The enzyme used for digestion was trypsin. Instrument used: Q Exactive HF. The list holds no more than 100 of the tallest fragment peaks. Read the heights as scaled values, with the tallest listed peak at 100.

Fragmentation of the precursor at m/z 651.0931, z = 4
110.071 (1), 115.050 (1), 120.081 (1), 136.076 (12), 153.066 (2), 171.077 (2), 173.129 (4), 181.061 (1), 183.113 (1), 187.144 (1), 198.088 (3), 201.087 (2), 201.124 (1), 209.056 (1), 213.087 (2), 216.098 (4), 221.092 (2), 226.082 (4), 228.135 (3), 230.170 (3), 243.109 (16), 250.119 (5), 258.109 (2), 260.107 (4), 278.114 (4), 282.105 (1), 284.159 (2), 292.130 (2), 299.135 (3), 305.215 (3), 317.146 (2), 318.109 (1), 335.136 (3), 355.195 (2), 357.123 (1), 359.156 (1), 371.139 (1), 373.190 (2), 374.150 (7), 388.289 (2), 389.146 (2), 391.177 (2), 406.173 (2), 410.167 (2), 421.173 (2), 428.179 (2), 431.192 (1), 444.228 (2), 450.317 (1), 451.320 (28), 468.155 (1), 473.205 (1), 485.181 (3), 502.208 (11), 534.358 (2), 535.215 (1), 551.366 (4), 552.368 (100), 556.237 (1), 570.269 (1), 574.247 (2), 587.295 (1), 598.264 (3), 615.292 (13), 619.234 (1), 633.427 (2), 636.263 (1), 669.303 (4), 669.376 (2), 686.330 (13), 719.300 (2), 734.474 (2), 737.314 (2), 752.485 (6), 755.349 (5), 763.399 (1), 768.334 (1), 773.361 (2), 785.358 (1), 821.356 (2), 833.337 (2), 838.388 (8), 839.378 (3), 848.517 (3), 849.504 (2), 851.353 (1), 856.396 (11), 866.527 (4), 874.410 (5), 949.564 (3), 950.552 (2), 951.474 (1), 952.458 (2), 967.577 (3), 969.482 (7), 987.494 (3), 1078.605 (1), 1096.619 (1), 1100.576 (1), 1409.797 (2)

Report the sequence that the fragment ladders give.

Precursor record: m/z 651.0931 | charge 4+ | neutral mass 2600.343 Da.

The y-ion series, read from the C-terminus, with a start of 19.018 (water plus a proton):
y1 451.320: +432.302 = K(+304.21)
y2 552.368: +101.048 = T
y4 752.485: +200.117 = a gap (could be L/I + S, or T + V, in either order)
y5 866.527: +114.042 = N
y6 967.577: +101.050 = T
y7 1096.619: +129.042 = E
MH+ minus the last y ion: 1504.73 = a gap, not read here

From the N-terminus, the b series, with one proton (1.007) as its origin:
b2 243.109: +242.102 = a gap (could be N + Q, in either order)
b3 374.150: +131.041 = M
b4 502.208: +128.058 = Q
b5 615.292: +113.084 = L/I
b6 686.330: +71.038 = A
b7 773.361: +87.031 = S
b8 874.410: +101.049 = T
b9 987.494: +113.084 = L/I
b10 1100.576: +113.082 = L/I

Given the precursor mass, the b ion at 1100.576 and the y ion at 1096.619 break bonds that are 405.16 apart: a gap, not read here

Partial sequence: <242.102>MQLASTLL<405.16>ETN<200.117>TK[+304.2071]. I and L are not distinguished.

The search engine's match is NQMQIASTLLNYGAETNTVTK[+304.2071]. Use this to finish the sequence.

- NQ: calculated 242.102, observed 242.102
- NYGA: calculated 405.165, observed 405.16
- TV: calculated 200.116, observed 200.117
Its calculated mass is 2600.344 Da, and the precursor gives 2600.343.

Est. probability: 0.99
Peak labels: 136.08 Y immonium, 173.13 TV-CO internal, 183.11 TV-H2O internal, 198.09 TN-H2O internal, 201.09 AE internal, 201.12 TV internal, 216.10 TN internal, 221.09 YG internal, 226.08 b2-NH3, 228.14 LN internal, 243.11 b2, 250.12 NY-CO internal, 258.11 GAE internal, 260.11 QM internal, 278.11 NY internal, 292.13 YGA internal, 299.14 TNT-H2O internal, 305.22 cleaved tag, 317.15 TNT internal, 335.14 NYG internal, 357.12 b3-NH3, 359.16 GAET internal, 373.19 MQI internal, 374.15 b3, 406.17 NYGA internal, 421.17 YGAE internal, 444.23 MQIA internal, 451.32 y1, 485.18 b4-NH3, 502.21 b4, 534.36 y2-H2O, 552.37 y2, 587.30 a5, 598.26 b5-NH3, 615.29 b5, 633.43 y3-H2O, 669.30 b6-NH3, 686.33 b6, 734.47 y4-H2O, 752.49 y4, 755.35 b7-H2O, 773.36 b7, 848.52 y5-H2O, 849.50 y5-NH3, 856.40 b8-H2O, 866.53 y5, 874.41 b8, 949.56 y6-H2O, 950.55 y6-NH3, 967.58 y6, 969.48 b9-H2O, 987.49 b9, 1078.61 y7-H2O, 1096.62 y7, 1100.58 b10